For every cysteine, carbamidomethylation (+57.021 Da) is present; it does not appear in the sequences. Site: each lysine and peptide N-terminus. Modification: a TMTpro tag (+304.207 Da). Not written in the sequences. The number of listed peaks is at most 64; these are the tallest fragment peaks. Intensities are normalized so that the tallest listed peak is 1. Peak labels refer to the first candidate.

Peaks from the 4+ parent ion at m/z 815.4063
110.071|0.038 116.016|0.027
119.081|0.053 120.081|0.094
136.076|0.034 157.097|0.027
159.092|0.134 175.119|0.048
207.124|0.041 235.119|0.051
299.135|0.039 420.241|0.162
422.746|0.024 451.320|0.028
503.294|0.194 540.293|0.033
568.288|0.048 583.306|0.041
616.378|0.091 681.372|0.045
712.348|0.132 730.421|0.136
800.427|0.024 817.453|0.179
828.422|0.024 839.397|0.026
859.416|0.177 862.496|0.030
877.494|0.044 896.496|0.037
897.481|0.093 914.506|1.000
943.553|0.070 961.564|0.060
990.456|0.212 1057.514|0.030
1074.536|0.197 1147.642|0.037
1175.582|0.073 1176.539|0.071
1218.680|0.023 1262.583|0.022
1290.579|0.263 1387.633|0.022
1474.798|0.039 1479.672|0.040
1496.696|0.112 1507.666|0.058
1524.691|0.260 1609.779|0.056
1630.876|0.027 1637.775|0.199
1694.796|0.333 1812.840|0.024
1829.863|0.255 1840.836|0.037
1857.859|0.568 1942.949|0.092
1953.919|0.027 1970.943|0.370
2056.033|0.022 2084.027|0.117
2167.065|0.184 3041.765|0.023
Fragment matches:
y1	175.119
y5	503.294
y6	616.378
y7	730.421
y8	817.453
y9	914.506
y10	1074.536
y11	1175.582
b1	420.241
b2	583.306
b3	712.348
b4	859.416
b5	990.456
b6	1176.539
b7	1290.579
b8	1387.633
b9	1524.691
b10	1637.775
b11	1694.796
b12	1857.859
b13	1970.943
b14	2084.027
y8-NH3	800.427
y9-H2O	896.496
y9-NH3	897.481
y10-NH3	1057.514
b9-NH3	1507.666
b12-NH3	1840.836
b13-NH3	1953.919
b15-H2O	2167.065
a7	1262.583
a9	1496.696
a10	1609.779
a12	1829.863
a13	1942.949
a14	2056.033
int(PH-CO)	207.124
int(PH)	235.119
int(PSN)	299.135
int(PHLGY)	568.288
int(PHLGYI)	681.372
Imm-H	110.071
Imm-F	120.081
Imm-Y	136.076
Imm-W	159.092
Proposed sequence: N(deam)YEFMWNPHLGYILTCPSNLGTGLR
Confidence in the match: 99%
Calculated monoisotopic mass: 3257.5963 Da
Precursor error: -0.1 ppm
Share of listed intensity explained: 91%
Bonds covered: 21 of 24
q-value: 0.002
Protein's organism: Rattus norvegicus

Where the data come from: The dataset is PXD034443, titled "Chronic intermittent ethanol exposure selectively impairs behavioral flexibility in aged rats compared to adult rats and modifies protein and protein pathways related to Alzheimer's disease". Organism of origin: Rattus norvegicus. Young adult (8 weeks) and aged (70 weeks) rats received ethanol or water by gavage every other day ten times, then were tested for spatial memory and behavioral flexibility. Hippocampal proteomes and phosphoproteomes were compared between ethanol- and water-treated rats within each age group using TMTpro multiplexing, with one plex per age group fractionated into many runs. Experimental condition: material: hippocampus; time: aged (70 weeks old at start); tmt mix: ethanol gavage and water gavage rats; fraction: 12. Digestion protease: trypsin. The instrument was Q Exactive HF.